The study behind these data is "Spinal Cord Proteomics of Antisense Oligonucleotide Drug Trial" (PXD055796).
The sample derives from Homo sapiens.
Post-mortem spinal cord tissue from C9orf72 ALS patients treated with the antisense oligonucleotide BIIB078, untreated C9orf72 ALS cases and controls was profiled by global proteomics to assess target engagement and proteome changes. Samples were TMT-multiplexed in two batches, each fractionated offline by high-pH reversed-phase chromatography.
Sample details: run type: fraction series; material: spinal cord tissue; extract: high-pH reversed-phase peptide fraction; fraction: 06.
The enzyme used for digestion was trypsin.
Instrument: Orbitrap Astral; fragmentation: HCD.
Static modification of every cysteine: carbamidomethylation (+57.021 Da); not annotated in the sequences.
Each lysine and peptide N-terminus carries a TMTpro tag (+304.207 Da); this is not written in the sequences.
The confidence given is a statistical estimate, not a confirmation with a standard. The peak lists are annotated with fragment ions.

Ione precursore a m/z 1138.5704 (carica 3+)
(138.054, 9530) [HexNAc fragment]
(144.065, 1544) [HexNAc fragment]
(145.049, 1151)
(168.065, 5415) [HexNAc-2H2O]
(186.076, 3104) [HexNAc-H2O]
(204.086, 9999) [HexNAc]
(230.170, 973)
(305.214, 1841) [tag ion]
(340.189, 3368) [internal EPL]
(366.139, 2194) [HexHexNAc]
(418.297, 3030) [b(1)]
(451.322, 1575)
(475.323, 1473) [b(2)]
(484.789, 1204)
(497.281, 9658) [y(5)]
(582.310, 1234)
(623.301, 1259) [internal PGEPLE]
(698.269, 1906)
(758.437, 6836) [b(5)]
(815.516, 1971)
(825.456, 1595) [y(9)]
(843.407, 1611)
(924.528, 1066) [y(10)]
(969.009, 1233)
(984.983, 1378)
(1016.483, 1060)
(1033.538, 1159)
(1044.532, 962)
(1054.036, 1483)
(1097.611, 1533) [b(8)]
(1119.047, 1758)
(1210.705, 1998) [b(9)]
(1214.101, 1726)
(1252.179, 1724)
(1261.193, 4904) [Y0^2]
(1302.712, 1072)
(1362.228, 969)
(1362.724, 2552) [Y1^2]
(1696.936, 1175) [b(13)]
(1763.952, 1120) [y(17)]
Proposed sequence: IGPGEPLELLCN(HexNAc2Hex3)VSGALPPAGR
Confidence: 0.90
Mods: an N-glycan of composition HexNAc2Hex3 on N12; Backbone bonds with an ion: 8 of 21; Protein: Immunoglobulin superfamily member 8 (IGSF8, Q969P0); Taxon: Homo sapiens; Observed mass: 3412.689 Da